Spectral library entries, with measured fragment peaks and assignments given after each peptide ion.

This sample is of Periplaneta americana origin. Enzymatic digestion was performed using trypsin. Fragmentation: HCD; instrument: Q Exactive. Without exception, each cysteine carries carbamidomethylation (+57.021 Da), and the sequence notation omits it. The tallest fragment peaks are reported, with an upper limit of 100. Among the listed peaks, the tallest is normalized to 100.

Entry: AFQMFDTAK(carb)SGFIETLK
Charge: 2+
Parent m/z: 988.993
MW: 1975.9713
#m/e;norm. int.;ion
101.071;54;imm Q
120.081;25;imm F
127.087;2;
129.066;2;
129.102;8;y1-H2O
130.087;3;y1-NH3
136.076;7;
147.113;15;y1
154.607;2;
159.091;3;
184.109;7;
191.118;27;a2
219.114;30;b2
224.634;7;
232.112;3;int. QM-CO
236.140;2;
248.551;2;
260.107;10;int. QM
260.197;10;y2
276.133;12;int. FQ
292.130;2;int. SGF
299.169;3;
319.177;3;a3
326.173;3;int. IET-H2O
344.183;2;int. IET
347.172;100;b3
361.245;23;y3
390.148;8;
402.211;3;
407.173;9;int. FQM
435.176;3;
449.219;7;
450.215;2;a4
461.183;3;b4-NH3
472.276;8;y4-H2O
478.214;24;b4
490.288;26;y4
494.242;2;
504.192;3;
505.174;3;
522.205;9;int. QMFD
566.228;2;
580.258;6;
588.208;2;
593.229;2;
597.283;3;a5
603.369;13;y5
604.362;2;
606.220;2;
617.289;3;
625.274;7;b5
740.297;3;b6
750.435;3;y6
794.395;7;
807.462;31;y7
823.352;2;b7-H2O
840.905;3;
841.348;3;b7
849.420;10;
858.434;10;
862.408;2;
862.925;3;
876.481;2;y8-H2O
894.500;58;y8
906.927;2;b16-H2O(2+)
912.384;3;b8
949.459;2;
958.479;4;
967.493;22;
1022.593;16;
1023.580;6;
1048.571;12;y9-NH3
1065.596;19;y9
1093.625;16;
1119.584;9;y10-NH3
1136.619;12;y10
1194.677;13;
1195.649;3;
1220.632;8;y11-NH3
1237.676;15;y11
1238.656;3;
1290.642;2;
1291.683;5;
1309.707;24;
1310.677;11;
1335.679;17;y12-NH3
1352.714;16;y12
1438.715;3;
1456.769;25;
1457.741;12;
1464.688;2;
1482.750;19;y13-NH3
1483.715;3;
1499.746;10;y13
1569.756;2;
1587.812;12;
1588.772;3;
1613.743;9;
1630.776;8;
1724.765;2;
//
Confidence: good